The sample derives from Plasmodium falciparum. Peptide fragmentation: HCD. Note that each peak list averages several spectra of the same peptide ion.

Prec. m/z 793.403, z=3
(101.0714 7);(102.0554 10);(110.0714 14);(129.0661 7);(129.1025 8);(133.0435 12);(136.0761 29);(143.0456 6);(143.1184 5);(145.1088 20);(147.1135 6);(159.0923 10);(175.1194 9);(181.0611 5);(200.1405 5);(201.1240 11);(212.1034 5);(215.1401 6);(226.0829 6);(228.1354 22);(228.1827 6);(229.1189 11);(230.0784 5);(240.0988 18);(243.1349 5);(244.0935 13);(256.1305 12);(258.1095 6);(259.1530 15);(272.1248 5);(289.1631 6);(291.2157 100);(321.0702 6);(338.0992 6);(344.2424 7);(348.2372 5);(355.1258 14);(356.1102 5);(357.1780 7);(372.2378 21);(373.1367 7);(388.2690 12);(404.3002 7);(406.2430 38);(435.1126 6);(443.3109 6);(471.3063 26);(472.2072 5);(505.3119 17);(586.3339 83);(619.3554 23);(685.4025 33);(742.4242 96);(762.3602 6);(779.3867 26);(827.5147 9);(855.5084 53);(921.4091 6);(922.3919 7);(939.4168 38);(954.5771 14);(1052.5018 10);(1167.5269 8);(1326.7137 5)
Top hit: [+144.1021]-NIVDVGLVEQDIC[+57.0215]C[+57.0215]NVDK[+144.1021] (prob. 99%)
Chemical formula: C94[13C]6H168N26[15N]2O34S2 | Calculated mass: 2377.1861 Da | Share of listed intensity explained: 79% | Residues whose order the peaks leave open: E9-Q10
Labelled peaks:
291.22  y1
742.42  b6
586.33  b4
855.51  b7
939.42  y6
406.24  y2
685.40  b5
779.39  y5
471.31  b3
619.36  y4
372.24  b2
145.11  cleaved tag
240.10  internal-EQ-H2O
505.31  y3
259.15  b1
954.58  b8
355.13  internal-EQD-H2O
244.09  internal-QD
133.04  imm(C(cam))
229.12  internal-VE
201.12  internal-VE-CO
1052.50  y7
102.06  imm(E)
827.51  a7
1167.53  y8
373.14  internal-EQD
344.24  a2
101.07  imm(Q)
922.39  y6-NH3
357.18  internal-VEQ
321.07  internal-C[+57.0215]C[+57.0215]
921.41  y6-H2O
762.36  y11++
258.11  internal-EQ
435.11  internal-C[+57.0215]C[+57.0215]N
443.31  a3
1326.71  b11
472.21  internal-VEQD
272.12  internal-DVG